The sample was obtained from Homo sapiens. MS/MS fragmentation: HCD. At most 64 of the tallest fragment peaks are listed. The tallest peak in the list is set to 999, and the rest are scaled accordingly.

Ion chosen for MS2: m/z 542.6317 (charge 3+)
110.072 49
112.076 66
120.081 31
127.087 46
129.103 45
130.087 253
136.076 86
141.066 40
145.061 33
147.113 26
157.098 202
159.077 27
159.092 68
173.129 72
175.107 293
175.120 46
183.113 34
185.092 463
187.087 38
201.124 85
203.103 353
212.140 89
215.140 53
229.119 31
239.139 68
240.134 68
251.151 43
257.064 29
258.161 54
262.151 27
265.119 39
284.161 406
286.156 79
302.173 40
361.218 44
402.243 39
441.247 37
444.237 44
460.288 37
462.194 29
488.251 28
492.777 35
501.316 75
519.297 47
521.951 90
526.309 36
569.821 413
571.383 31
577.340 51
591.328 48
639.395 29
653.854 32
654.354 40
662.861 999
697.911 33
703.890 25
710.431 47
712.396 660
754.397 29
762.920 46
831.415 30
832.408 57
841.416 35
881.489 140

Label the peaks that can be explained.
m/z 175.120: y1 +R
m/z 402.243: y3 +LN
m/z 501.316: y4 +V
m/z 881.489: y8
m/z 441.247: y8(2+)
m/z 519.297: y9(2+) +R
m/z 569.821: y10(2+) +T
m/z 662.861: y11(2+) +W
m/z 712.396: y12(2+) +V
m/z 762.920: y13(2+) +T
m/z 203.103: b2 +TT
m/z 302.173: b3 +V
m/z 488.251: b4 +W
m/z 653.854: y11-H2O(2+)
m/z 654.354: y11-NH3(2+)
m/z 185.092: b2-H2O
m/z 284.161: b3-H2O
m/z 175.107: a2
m/z 173.129: int TV-CO
m/z 183.113: int TV-H2O
m/z 201.124: int TV
m/z 229.119: int EV
m/z 258.161: int VW-CO
m/z 286.156: int VW
m/z 444.237: int WTR
m/z 159.092: Imm-W

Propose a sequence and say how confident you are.
1. TTVWTRPGPEVLNR, 99%